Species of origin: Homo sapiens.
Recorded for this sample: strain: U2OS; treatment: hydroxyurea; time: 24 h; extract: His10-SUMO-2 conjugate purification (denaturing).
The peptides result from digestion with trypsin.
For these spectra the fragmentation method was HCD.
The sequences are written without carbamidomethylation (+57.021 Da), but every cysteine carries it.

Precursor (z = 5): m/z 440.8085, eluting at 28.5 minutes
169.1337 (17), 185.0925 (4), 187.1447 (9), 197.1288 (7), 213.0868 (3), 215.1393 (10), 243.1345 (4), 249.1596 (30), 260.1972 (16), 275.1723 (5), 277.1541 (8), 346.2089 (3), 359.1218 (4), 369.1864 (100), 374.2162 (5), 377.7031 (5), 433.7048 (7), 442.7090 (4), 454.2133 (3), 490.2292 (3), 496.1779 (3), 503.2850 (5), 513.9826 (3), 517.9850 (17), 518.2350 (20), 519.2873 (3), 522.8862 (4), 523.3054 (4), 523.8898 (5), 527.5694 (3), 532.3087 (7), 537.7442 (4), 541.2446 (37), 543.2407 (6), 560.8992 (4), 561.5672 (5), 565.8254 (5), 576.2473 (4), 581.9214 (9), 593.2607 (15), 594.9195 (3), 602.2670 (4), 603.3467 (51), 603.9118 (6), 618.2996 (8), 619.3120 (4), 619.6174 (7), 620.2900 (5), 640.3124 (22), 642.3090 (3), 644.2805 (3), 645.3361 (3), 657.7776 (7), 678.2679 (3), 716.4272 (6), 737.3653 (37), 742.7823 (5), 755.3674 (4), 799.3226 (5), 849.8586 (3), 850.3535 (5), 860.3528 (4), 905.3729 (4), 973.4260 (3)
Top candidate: IETLYRHCQDEHDNEIK (prob. 99%)
Modifications: only the fixed ones
Error: +2.1 ppm
Bonds covered: 8 of 16
Protein's organism: Homo sapiens
Precursor neutral mass: 2199.006 Da
Stretches of unproven order: I1-E2, R6-D10, H12-D13, N14-E15, I16-K17
Assigned peaks: y6-H2O²⁺ = 369.1864, y6-H2O = 737.3653, y2 = 260.1972, a2 = 215.1393, y13³⁺ = 581.9214, y7-H2O²⁺ = 433.7048, y14³⁺ = 619.6174, y4 = 503.2850, y7²⁺ = 442.7090, y6 = 755.3674, int. DNE = 359.1218, b2 = 243.1345, int. EHDN = 496.1779, y12³⁺ = 527.5694